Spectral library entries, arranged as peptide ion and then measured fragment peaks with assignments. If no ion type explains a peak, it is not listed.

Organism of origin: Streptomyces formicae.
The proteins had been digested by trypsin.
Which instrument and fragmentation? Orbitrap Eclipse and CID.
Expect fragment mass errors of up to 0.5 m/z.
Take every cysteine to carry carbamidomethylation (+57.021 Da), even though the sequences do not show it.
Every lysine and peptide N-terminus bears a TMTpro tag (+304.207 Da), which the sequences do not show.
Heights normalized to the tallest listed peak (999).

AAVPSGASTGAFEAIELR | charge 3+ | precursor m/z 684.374
288.17 347 y2
417.18 829 y3
418.21 296 y3 13C
530.28 391 y4
543.51 367 b10-H2O^2+
546.36 995 b3
547.33 296 b3 13C
587.79 427 b11^2+
601.34 352 y5
661.74 444 y13^2+ or b12^2+
730.43 490 y6 or b5
761.83 876 b14^2+
818.38 999 b15^2+
829.34 253 y17-H2O^2+
858.43 291 b7
877.50 298 y7
882.93 395 b16^2+
1005.58 315 y9
Assignment confidence: confident

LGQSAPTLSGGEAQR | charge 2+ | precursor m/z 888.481
374.15 90 y3
390.32 86 a1
418.26 291 b1
603.35 200 b3
617.34 119 y6
690.41 299 b4
704.33 195 y7
733.42 90 a5
743.40 181 b5-H2O
761.45 612 b5
817.38 88 y8
858.56 105 b6
879.47 196 parent-H2O^2+
959.52 83 b7
1015.50 999 y10
1016.47 130 y10 13C
1072.60 161 b8
1086.51 302 y11
1159.62 141 b9
1173.58 444 y12
1301.58 98 y13
1358.69 829 y14
1359.60 181 y14 13C
1402.74 182 b12
1601.77 193 b14
Assignment confidence: confident

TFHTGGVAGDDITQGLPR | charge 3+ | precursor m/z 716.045
272.16 198 y2
345.71 153 b3^2+
396.33 253 b4^2+
424.72 119 b5^2+
442.23 166 y4
453.34 934 b6^2+
502.78 756 b7^2+
538.31 948 b8^2+
553.31 231 b2
566.80 207 b9^2+
570.31 115 y5
624.29 273 b10^2+
671.41 377 y6
672.82 188 b11-H2O^2+
681.81 397 b11^2+
690.36 488 b3
738.33 198 b12^2+
784.48 197 y7
852.88 138 b14^2+
881.41 200 b15^2+ or y8-H2O
899.50 255 y8
937.94 421 b16^2+
1014.49 232 y9
1071.53 985 y10
1072.51 360 y10 13C
1142.52 999 y11
1143.52 400 y11 13C
1355.68 155 y14
Assignment confidence: confident